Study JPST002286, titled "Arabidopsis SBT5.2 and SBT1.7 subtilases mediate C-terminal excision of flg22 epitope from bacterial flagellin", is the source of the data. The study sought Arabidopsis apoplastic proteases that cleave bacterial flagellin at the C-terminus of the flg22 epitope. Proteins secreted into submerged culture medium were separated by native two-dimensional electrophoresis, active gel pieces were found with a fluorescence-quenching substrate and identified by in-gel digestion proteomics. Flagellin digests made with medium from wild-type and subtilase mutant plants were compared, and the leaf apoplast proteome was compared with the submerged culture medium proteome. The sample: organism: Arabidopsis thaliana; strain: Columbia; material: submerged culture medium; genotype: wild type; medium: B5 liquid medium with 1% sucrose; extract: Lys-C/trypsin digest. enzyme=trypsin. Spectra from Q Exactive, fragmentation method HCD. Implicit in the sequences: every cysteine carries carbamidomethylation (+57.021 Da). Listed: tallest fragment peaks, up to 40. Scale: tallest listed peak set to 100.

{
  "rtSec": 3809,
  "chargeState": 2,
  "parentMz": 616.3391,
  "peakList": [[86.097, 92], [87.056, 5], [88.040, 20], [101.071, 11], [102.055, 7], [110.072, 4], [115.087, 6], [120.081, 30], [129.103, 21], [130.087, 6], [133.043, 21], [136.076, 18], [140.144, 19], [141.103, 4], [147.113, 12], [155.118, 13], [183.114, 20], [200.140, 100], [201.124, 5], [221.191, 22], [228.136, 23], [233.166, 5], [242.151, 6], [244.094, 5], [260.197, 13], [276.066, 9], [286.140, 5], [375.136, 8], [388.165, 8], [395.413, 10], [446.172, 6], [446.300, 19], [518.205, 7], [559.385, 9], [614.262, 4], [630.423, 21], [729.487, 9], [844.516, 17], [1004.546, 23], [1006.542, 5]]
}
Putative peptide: NLCDVAISVLK (firm)
PTMs: only the fixed ones
Calculated mass: 1230.6642 Da
Mass error: -0.5 ppm
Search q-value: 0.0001
Protein match: (thale cress) hypothetical protein (At3g17130, A0A384KEH2)
Residues: 167-177
Order not fixed by the main ion series: N1-L2, S8-V9
Peak annotations: 200.140 a2, 86.097 immonium L/I, 228.136 b2, 1004.546 y9, 630.423 y6, 129.103 y1-18, 133.043 immonium C(cam), 183.114 internal IS-18, 88.040 immonium D, 446.300 y4, 844.516 y8, 260.197 y2, 147.113 y1, 559.385 y5, 729.487 y7, 276.066 internal CD, 375.136 internal CDV, 388.165 b3, 130.087 y1-17, 446.172 internal CDVA, 201.124 internal IS, 87.056 a1, 286.140 internal DVA